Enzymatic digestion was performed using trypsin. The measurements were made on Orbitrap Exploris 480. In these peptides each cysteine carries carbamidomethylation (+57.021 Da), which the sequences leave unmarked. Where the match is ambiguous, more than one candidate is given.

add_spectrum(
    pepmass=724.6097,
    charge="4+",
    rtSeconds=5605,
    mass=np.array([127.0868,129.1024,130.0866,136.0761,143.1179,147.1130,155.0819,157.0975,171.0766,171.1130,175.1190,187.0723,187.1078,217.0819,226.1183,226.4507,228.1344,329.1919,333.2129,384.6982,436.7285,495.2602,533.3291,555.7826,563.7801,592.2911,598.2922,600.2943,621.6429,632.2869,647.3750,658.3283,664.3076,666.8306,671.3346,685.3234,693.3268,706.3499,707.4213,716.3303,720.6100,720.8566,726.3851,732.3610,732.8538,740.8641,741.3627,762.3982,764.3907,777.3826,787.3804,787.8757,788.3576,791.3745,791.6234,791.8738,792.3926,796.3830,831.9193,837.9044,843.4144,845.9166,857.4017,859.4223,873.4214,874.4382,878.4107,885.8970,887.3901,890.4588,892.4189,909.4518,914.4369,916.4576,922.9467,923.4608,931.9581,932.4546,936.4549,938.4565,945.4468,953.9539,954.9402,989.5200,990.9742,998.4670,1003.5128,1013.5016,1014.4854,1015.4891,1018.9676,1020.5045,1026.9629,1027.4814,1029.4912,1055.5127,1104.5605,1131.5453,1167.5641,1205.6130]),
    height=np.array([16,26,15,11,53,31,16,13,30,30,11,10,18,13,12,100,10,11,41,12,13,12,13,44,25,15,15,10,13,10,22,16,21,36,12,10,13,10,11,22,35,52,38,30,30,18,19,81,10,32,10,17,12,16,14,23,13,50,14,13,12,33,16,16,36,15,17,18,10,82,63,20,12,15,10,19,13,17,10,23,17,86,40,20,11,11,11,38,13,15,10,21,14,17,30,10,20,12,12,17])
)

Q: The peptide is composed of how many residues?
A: The peptide has 25 residues.

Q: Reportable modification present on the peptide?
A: None.

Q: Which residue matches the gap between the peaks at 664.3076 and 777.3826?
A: The two peaks differ by 113.0750; this matches leucine or isoleucine (L/I), residue mass 113.0841.

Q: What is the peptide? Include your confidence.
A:
* NYRTEIDKPSQMQVTDVQDNSISVK (high)

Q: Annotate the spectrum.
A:
m/z 129.1024: y1-18
m/z 130.0866: y1-17
m/z 136.0761: imm(Y)
m/z 147.1130: y1
m/z 187.1078: int SV
m/z 217.0819: int TD
m/z 228.1344: int QV
m/z 333.2129: y3
m/z 436.7285: y8-18^2+
m/z 495.2602: y9^2+
m/z 533.3291: y5
m/z 647.3750: y6
m/z 658.3283: b11-17^2+
m/z 664.3076: b5
m/z 666.8306: b11^2+
m/z 732.3610: b12^2+
m/z 762.3982: y7
m/z 777.3826: b6
m/z 787.3804: b13-18^2+
m/z 787.8757: b13-17^2+
m/z 788.3576: b20^3+
m/z 796.3830: b13^2+
m/z 837.9044: y15-17^2+
m/z 845.9166: b14^2+
m/z 873.4214: y8-17
m/z 890.4588: y8
m/z 892.4189: b7
m/z 938.4565: y17^2+
m/z 945.4468: b16-17^2+
m/z 953.9539: b16^2+
m/z 989.5200: y9
m/z 1020.5045: b8
m/z 1104.5605: y10
m/z 1205.6130: y11

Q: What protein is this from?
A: Fibronectin (FN1, P02751), residues 1628 to 1652.

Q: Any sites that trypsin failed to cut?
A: 1 found, after R3.